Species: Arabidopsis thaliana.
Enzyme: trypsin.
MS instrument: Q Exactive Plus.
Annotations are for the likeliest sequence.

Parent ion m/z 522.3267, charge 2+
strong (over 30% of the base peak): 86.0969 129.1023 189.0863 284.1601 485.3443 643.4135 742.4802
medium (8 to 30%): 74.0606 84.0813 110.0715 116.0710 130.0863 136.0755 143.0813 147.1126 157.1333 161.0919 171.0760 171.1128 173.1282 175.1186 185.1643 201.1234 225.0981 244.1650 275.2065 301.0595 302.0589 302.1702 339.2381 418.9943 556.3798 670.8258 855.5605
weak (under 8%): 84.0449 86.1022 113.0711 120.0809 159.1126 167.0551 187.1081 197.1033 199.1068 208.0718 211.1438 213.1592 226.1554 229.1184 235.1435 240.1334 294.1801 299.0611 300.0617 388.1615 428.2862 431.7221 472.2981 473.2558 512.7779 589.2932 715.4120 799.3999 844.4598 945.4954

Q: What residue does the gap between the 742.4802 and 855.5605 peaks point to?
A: The interval measures 113.0803 and matches leucine or isoleucine (L/I), residue mass 113.0841.

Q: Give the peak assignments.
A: 147.1126 [y1 +K], 275.2065 [y2 +K], 485.3443 [y4 +PL], 556.3798 [y5 +A], 643.4135 [y6 +S], 742.4802 [y7 +V], 855.5605 [y8 +L], 428.2862 [y8^2], 189.0863 [b2 +TS], 302.1702 [b3 +L], 129.1023 [y1-18], 130.0863 [y1-17], 171.0760 [b2-18], 284.1601 [b3-18], 74.0606 [a1], 161.0919 [a2], 159.1126 [internal VS-28], 173.1282 [internal SL-28], 185.1643 [internal LV-28], 187.1081 [internal VS], 201.1234 [internal SL], 211.1438 [internal PL], 213.1592 [internal LV], 339.2381 [internal PLK], 84.0813 [immonium K-17], 86.0969 [immonium L/I]

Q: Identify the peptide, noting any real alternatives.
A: TSLVSAPLKK
P(correct): 99%

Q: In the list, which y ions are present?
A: y1, y2, y4, y5, y6, y7 and y8.

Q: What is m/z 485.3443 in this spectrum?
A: m/z 485.3443 is assigned as y4, that is, the last 4 residues (PLKK), charge 1+.

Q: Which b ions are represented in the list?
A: b2 and b3.

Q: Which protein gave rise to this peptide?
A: Protein WVD2-like 4 (WDL4, Q9SJ62), residues 147 to 156; it is shared, with other genes numbering 3.